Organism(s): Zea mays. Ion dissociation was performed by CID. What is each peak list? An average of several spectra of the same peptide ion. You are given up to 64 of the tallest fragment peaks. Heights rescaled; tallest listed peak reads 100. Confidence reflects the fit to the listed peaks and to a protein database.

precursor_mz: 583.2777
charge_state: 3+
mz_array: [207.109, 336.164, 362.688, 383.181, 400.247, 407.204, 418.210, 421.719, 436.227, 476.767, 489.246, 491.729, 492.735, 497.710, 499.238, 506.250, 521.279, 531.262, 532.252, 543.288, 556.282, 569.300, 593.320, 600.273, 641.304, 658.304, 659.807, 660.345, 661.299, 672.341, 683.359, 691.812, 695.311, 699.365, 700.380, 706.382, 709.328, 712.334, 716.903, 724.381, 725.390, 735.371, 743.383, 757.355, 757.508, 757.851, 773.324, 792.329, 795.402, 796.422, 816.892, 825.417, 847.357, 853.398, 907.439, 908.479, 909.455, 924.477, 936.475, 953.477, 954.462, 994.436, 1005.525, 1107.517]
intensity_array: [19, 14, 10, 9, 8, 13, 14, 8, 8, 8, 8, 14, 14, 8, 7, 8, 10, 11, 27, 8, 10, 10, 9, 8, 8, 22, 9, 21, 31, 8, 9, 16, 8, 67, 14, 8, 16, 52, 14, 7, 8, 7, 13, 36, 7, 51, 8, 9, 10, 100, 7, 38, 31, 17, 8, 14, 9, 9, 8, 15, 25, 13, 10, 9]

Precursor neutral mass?
A neutral mass of 1746.811 Da follows from (m/z − 1.00728) × 3.

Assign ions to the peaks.
207.109 = a2; 336.164 = int(PTH); 407.204 = int(PTHA); 418.210 = y3; 497.710 = y8++; 532.252 = y4; 641.304 = b6; 658.304 = y11++; 661.299 = y5; 757.355 = y13++; 757.851 = y13++ 13C; 773.324 = y6-NH3; 847.357 = y7; 994.436 = y8; 1107.517 = y9

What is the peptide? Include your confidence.
SFPTHAIFGEENGWR (confident)